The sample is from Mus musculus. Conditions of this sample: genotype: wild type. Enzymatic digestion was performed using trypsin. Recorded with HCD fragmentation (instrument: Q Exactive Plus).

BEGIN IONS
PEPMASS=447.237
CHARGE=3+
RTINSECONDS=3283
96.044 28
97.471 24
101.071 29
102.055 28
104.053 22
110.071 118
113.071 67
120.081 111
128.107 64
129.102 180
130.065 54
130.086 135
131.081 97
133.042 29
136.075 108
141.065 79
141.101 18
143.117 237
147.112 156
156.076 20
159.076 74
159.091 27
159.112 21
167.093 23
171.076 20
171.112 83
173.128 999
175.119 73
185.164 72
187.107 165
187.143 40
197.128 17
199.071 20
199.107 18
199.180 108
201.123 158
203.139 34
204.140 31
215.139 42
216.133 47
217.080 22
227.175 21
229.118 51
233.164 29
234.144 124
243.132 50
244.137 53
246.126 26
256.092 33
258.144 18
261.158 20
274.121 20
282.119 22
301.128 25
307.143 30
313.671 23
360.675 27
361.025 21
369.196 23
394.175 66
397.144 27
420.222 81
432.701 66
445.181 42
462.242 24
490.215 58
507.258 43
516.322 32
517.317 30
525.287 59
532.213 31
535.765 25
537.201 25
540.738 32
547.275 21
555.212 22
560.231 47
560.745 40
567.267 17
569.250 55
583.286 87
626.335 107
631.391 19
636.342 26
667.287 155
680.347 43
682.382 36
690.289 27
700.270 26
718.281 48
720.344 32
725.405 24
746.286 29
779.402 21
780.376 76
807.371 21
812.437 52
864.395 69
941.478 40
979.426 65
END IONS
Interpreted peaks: 175.119 is y1, 369.196 is y2, 525.287 is y4, 626.335 is y5, 313.671 is y5²⁺, 725.405 is y6, 812.437 is y7, 941.478 is y8, 535.765 is y9²⁺, 171.112 is b2, 462.242 is y8-H2O²⁺, 143.117 is a2, 102.055 is immonium E, 110.071 is immonium H
Best match: GIVEESVTGVH[Carbamidomethyl]R (confidence 0.75); else another sequence or form (confidence 0.25)